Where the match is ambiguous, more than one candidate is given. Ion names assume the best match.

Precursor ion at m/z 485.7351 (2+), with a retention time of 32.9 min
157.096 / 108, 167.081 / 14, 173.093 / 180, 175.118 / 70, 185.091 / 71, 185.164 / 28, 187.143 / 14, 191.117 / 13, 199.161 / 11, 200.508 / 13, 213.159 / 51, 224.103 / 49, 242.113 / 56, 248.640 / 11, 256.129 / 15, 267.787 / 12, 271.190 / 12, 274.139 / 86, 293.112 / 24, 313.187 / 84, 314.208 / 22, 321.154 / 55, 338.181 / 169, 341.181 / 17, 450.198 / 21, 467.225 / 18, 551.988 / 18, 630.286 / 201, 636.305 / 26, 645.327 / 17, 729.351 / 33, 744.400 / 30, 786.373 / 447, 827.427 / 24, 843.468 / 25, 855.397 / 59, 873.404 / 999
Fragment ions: 873.404 (y7), 786.373 (y6), 630.286 (y4), 338.181 (y2), 157.096 (a2), 313.187 (a4), 185.091 (b2), 175.118 (y1), 855.397 (y7-H2O), 242.113 (b3), 321.154 (y2-NH3), 224.103 (b3-H2O), 729.351 (y5), 293.112 (internal YE), 450.198 (y3-NH3), 467.225 (y3), 341.181 (b4), 167.081 (b2-H2O)
Possible identities:
* PSGVYEYR: near certain
Mods: none
Calculated mass: 969.4556 Da
Intensity explained: 80%
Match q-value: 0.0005
Precursor neutral mass: 969.456 Da
Specificity: one end was not made by the enzyme

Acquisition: The material is from Arabidopsis thaliana. Proteolytic enzyme: trypsin.